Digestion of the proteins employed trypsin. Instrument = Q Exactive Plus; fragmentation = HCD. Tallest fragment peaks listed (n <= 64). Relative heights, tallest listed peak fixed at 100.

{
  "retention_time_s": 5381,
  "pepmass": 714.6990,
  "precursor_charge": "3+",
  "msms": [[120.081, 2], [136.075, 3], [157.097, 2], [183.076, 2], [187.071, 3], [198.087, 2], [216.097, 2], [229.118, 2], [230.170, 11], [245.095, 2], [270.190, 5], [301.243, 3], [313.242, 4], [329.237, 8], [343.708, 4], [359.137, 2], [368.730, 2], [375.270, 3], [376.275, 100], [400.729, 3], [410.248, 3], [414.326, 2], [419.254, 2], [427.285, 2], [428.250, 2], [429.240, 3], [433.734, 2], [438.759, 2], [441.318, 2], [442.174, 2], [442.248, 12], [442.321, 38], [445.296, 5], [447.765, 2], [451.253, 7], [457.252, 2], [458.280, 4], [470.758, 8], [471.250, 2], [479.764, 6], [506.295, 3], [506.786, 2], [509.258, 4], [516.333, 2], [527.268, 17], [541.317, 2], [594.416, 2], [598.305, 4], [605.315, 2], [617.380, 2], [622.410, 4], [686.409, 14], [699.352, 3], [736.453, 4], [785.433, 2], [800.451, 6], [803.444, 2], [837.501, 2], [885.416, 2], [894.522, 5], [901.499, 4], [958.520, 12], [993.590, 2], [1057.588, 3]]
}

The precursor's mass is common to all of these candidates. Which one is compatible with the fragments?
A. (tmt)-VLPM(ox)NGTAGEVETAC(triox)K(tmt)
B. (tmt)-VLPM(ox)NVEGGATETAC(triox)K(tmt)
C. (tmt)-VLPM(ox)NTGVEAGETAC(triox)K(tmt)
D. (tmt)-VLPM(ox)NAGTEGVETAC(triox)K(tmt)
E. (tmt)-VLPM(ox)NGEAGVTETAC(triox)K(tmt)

C = (tmt)-VLPM(ox)NTGVEAGETAC(triox)K(tmt).

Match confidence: strong
Ions assigned: 376.275 -> y1 | 527.268 -> y2 | 598.305 -> y3 | 699.352 -> y4 | 885.416 -> y6 | 329.237 -> b1 | 442.321 -> b2 | 686.409 -> b4 | 800.451 -> b5 | 901.499 -> b6 | 958.520 -> b7 | 1057.588 -> b8 | 509.258 -> y2-H2O | 622.410 -> b4-CH4SO | 736.453 -> b5-CH4SO | 837.501 -> b6-CH4SO | 894.522 -> b7-CH4SO | 993.590 -> b8-CH4SO | 301.243 -> a1 | 414.326 -> a2 | 157.097 -> internal GV | 187.071 -> internal GE | 198.087 -> internal NT-H2O | 216.097 -> internal NT | 229.118 -> internal VE | 245.095 -> internal PM(ox) | 359.137 -> internal PM(ox)N | 230.170 -> tag ion